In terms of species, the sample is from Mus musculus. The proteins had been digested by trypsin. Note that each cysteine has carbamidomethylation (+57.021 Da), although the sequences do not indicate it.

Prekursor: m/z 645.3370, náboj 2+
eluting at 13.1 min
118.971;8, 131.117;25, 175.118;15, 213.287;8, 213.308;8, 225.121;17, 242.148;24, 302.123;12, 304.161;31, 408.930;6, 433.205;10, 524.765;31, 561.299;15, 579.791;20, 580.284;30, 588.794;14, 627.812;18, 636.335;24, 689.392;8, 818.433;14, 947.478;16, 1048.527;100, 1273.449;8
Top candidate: LQTEEKKEER
ID confidence: near certain, 99%
Theoretical neutral mass: 1288.6623 Da | Intensity explained: 80% | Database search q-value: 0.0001 | Protein match: Titin (Ttn, A2ASS6) | Location: 33745-33754 | Measured neutral mass: 1288.659 Da
Assigned peaks: 175.118: y1+, 304.161: y2+, 433.205: y3+, 561.299: y4+, 689.392: y5+, 818.433: y6+, 947.478: y7+, 1048.527: y8+, 524.765: y8++, 588.794: y9++, 242.148: b2+, 579.791: y9-H2O++, 580.284: y9-NH3++, 225.121: b2-NH3+, 636.335: parent-H2O++